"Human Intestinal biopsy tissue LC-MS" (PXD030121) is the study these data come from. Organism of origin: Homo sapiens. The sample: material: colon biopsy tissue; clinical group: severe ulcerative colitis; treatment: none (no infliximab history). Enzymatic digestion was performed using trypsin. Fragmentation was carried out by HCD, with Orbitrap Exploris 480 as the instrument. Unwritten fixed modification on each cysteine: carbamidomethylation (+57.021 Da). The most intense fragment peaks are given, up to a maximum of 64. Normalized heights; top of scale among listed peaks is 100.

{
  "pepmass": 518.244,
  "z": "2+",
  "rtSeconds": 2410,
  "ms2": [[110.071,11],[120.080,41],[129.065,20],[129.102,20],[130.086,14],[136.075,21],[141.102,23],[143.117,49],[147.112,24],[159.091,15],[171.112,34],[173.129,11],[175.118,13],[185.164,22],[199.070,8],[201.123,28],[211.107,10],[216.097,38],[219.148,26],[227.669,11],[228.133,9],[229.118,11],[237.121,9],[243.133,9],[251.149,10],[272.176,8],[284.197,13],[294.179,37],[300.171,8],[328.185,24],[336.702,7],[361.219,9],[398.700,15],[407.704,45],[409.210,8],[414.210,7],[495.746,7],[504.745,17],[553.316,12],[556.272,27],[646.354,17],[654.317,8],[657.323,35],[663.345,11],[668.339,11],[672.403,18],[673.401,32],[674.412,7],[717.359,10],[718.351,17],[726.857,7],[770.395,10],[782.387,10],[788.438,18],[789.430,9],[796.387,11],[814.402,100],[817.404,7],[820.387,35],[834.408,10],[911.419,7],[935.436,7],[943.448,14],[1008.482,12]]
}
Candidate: TNYTFDFK 99%
Elemental formula: C49H66N10O15
Matched intensity: 27%
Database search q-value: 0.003
Peptide ends: one end was not made by the enzyme
Peak annotations:
120.08	immonium F
216.10	b2
294.18	y2
657.32	y5
820.39	y6
556.27	y4
147.11	y1
136.08	immonium Y
129.10	y1-18
130.09	y1-17
409.21	y3
199.07	b2-17